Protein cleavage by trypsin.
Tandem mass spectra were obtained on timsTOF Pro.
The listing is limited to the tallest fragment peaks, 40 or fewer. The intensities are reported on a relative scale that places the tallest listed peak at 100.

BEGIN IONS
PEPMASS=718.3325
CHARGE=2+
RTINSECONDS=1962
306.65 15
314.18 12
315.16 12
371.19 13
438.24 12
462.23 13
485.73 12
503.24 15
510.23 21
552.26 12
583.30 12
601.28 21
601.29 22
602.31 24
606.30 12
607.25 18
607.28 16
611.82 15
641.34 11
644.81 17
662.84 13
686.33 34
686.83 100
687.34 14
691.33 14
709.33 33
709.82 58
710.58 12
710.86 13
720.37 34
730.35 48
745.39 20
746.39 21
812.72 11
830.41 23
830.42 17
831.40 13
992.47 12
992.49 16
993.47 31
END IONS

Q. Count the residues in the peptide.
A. Length: 11 residues.

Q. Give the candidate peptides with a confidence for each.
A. M[+15.9949]PAQYVEYYQK
How sure: 99%

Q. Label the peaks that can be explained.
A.
  438.24 y3
  462.23 AQYV internal
  552.26 y8-NH3++
  601.29 y4
  607.25 b5
  644.81 y10++
  686.33 prec-CH4SO++
  709.33 prec-H2O++
  709.82 prec-NH3++
  730.35 y5
  992.47 y7

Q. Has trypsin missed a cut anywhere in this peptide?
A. No missed sites.